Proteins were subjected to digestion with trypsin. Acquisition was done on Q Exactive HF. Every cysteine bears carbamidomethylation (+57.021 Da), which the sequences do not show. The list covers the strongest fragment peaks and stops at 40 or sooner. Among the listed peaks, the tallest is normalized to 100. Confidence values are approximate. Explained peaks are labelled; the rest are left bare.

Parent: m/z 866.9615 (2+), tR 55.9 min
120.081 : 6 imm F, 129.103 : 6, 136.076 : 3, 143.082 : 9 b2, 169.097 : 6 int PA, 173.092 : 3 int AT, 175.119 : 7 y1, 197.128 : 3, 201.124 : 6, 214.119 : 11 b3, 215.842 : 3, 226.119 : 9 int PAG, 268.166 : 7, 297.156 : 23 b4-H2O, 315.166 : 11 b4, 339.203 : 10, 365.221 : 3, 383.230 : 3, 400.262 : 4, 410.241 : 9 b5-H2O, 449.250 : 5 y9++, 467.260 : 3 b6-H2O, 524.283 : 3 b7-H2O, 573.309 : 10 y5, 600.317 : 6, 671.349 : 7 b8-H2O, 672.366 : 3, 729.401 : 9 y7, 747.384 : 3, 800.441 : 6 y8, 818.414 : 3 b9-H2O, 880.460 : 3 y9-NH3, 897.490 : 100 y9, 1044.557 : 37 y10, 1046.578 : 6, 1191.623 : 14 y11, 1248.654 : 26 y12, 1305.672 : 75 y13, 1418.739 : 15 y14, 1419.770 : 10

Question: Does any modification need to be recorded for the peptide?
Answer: No modifications to list.

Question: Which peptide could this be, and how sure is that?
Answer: AAATLGGFFPAGVNGNLR
Match probability: 99%

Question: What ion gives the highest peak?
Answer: Peak at m/z 897.490, assigned y9: the last 9 residues (PAGVNGNLR), charge 1+.

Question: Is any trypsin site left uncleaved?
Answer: Missed sites: 0.

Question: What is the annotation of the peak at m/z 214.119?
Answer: For m/z 214.119, the assignment is b3: the first 3 residues (AAA), charge 1+.

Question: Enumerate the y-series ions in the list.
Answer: y1, y5, y7, y8, y9, y10, y11, y12, y13 and y14.